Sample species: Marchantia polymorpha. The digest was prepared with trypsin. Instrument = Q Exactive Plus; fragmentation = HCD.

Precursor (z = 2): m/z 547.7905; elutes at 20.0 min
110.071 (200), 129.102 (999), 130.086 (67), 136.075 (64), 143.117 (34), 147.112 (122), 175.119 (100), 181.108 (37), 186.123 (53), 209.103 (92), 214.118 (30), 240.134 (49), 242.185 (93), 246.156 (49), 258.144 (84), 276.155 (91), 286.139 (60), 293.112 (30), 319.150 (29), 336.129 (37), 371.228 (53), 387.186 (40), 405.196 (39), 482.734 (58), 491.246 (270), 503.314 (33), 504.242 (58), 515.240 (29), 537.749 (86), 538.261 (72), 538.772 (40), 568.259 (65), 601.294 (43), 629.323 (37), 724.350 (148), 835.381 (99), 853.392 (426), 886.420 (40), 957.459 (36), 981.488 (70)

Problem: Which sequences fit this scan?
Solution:
1) IKEGVYEEK - 0.99

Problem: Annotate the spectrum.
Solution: [(129.102, "y1-H2O"), (130.086, "y1-NH3"), (136.075, "Y immonium"), (147.112, "y1"), (242.185, "b2"), (258.144, "y2-H2O"), (276.155, "y2"), (286.139, "int EGV"), (293.112, "int YE"), (371.228, "b3"), (387.186, "y3-H2O"), (405.196, "y3"), (482.734, "y8-NH3^2"), (491.246, "y8^2"), (568.259, "y4"), (724.350, "y6"), (835.381, "y7-H2O"), (853.392, "y7"), (981.488, "y8")]

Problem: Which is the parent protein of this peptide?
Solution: Pectinesterase (AXG93_1154s1860, A0A176WRJ2), residues 143 to 151.